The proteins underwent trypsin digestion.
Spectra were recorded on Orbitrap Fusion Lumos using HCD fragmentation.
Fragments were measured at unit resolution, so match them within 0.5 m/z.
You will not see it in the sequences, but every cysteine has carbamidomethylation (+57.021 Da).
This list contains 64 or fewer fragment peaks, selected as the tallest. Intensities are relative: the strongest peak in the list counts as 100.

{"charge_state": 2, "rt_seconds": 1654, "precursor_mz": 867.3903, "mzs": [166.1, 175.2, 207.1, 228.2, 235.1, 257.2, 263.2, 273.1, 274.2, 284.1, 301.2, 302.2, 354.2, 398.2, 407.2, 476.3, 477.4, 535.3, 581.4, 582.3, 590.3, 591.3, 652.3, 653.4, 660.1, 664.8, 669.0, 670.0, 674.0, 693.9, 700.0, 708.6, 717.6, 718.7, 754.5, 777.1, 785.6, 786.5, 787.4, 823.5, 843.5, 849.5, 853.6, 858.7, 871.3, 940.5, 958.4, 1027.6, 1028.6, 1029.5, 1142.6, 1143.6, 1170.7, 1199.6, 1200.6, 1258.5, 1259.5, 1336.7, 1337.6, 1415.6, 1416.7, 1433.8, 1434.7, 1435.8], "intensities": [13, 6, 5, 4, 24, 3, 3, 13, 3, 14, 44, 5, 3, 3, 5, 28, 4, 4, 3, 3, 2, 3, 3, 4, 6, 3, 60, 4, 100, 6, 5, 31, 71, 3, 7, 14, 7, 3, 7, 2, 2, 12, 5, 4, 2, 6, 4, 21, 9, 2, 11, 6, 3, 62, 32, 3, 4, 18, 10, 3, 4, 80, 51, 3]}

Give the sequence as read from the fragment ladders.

For the precursor at m/z 867.3903 in charge state 2+, the neutral mass is 1732.766 Da.

y series | from C-terminus | start H2O + H+ (19.018):
y1 175.2: +156.2 = R
y 476.3: +301.1 = maybe D + W; order not shown
y 591.3: +115.0 = D
y 754.5: +163.2 = Y
y 853.6: +99.1 = V
y 940.5: +86.9 = S
y 1027.6: +87.1 = S
y 1142.6: +115.0 = D
y 1199.6: +57.0 = G
y 1336.7: +137.1 = H
y 1433.8: +97.1 = P
From the last y ion to the intact peptide (MH+): 300.0 = maybe H + Y, or N + W; order not shown

The b ladder begins at 1.007 (a proton) and is read from the N-terminus:
b2 301.2: +300.2 = maybe H + Y, or N + W; order not shown
b3 398.2: +97.0 = P
b4 535.3: +137.1 = H
b 1143.6: +608.3 = a gap, not read here
b 1258.5: +114.9 = D

From these steps alone: <gap 300.2>PHGDSSVYD<gap 301.1>R.

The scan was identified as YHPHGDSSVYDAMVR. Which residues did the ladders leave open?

300.2 Da is YH, whose residues add up to 300.122.
301.1 Da is AMV, whose residues add up to 301.146.
Calculated mass 1732.763 Da; observed 1732.766 Da.

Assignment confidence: 0.99
Fragment annotation:
- 175.2: y1
- 476.3: y4
- 591.3: y5
- 754.5: y6
- 853.6: y7
- 940.5: y8
- 1027.6: y9
- 1142.6: y10
- 1199.6: y11
- 1336.7: y12
- 669.0: y12++
- 1433.8: y13
- 717.6: y13++
- 301.2: b2
- 398.2: b3
- 535.3: b4
- 1143.6: b10
- 1258.5: b11
- 257.2: y2-NH3
- 1415.6: y13-H2O
- 1416.7: y13-NH3
- 708.6: y13-H2O++
- 777.1: y14-H2O++
- 284.1: b2-NH3
- 273.1: a2
- 477.4: y4 13C
- 1028.6: y9 13C
- 1200.6: y11 13C
- 1337.6: y12 13C
- 1434.7: y13 13C